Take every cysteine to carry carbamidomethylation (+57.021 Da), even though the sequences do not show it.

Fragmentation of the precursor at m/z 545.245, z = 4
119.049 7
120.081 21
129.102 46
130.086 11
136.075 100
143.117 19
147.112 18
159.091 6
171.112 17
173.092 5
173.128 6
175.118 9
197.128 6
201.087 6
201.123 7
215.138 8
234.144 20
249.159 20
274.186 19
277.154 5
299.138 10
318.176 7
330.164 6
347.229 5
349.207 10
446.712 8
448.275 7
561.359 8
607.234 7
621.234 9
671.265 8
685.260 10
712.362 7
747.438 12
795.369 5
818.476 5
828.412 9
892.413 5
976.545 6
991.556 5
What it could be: {"IYYSSSTGNTEQVAEYISK + a calcium ion in place of two protons (+37.947 Da) (site open)": "low, 40%", "something unlisted": "low, 60%"}
Fragment ions: 136.075 -> immonium Y; 129.102 -> y1-H2O; 249.159 -> a2; 234.144 -> y2; 147.112 -> y1; 130.086 -> y1-NH3; 347.229 -> y3; 277.154 -> b2

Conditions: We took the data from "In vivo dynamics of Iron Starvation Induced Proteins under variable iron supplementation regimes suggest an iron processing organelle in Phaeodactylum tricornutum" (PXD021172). The biological source of the sample is Phaeodactylum tricornutum. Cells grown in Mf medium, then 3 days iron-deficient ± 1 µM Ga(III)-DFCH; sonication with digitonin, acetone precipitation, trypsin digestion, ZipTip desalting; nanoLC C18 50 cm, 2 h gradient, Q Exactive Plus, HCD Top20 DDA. Sample details: material: cells. The sample was digested using trypsin. Tandem mass spectra were obtained on Q Exactive Plus.